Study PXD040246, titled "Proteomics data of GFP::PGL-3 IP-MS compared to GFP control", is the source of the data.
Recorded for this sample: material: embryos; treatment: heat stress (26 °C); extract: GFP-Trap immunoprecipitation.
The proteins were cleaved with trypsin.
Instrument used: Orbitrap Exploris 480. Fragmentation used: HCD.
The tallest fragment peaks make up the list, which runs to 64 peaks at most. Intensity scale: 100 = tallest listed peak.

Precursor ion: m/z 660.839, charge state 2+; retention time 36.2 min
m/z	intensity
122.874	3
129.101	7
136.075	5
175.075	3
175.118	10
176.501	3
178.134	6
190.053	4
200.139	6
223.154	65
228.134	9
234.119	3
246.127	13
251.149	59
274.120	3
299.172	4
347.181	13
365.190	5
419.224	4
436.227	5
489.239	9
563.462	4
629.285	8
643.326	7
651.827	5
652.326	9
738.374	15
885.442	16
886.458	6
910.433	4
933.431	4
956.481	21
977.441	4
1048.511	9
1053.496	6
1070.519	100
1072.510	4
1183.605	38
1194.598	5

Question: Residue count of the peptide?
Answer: Number of residues: 11.

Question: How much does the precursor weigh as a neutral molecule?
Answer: In daltons, 1319.663, from (m/z − 1.00728) × 2.

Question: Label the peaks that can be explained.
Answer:
mz,ion
175.12,y1
738.37,y6
885.44,y7
956.48,y8
1070.52,y9
1183.61,y10
251.15,b2
365.19,b3
436.23,b4
1053.50,y9-17
347.18,b3-18
223.15,a2
651.83,precursor-18^2
652.33,precursor-17^2
200.14,internal LN-28
228.13,internal LN
299.17,internal LNA
136.08,Y immonium

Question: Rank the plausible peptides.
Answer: HLNAFSEALYR [99%]

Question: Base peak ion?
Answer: At m/z 1070.519: y9, corresponding to the last 9 residues (NAFSEALYR), charge 1+.